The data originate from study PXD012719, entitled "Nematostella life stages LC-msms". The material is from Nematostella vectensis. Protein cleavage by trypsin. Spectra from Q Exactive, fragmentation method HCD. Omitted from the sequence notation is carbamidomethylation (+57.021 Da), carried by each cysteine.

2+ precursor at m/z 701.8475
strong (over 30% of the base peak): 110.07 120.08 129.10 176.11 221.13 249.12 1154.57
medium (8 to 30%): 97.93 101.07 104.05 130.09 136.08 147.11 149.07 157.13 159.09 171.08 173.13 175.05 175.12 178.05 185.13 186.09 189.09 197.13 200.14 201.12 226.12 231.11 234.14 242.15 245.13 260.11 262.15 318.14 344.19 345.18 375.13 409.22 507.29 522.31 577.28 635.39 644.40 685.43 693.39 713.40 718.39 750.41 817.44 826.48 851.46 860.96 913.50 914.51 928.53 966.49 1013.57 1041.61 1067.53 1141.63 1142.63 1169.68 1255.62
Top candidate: FTSTDTDIIFSR
Certainty: 99%
Runners-up: nothing close
Mods: none
Chemical formula: C62H95N15O22
Monoisotopic mass: 1401.6776 Da
Precursor error: +2.0 ppm
Intensity explained: 42%
Bond coverage: 11 of 11
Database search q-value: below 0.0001
Protein match: Tubulin polymerization-promoting protein family member 3 (NEMVEDRAFT_v1g235494, A7SHU5)
Protein's organism: Nematostella vectensis
Observed mass: 1401.680 Da
Order not fixed by the main ion series: none
Identified fragments: 120.08 (imm F); 171.08 (internal-TS-H2O); 175.12 (y1); 189.09 (internal-TS); 221.13 (a2); 231.11 (b2-H2O); 245.13 (y2-NH3); 249.12 (b2); 262.15 (y2); 318.14 (b3-H2O); 409.22 (y3); 522.31 (y4); 635.39 (y5); 750.41 (y6); 851.46 (y7); 966.49 (y8); 1067.53 (y9); 1154.57 (y10); 1255.62 (y11)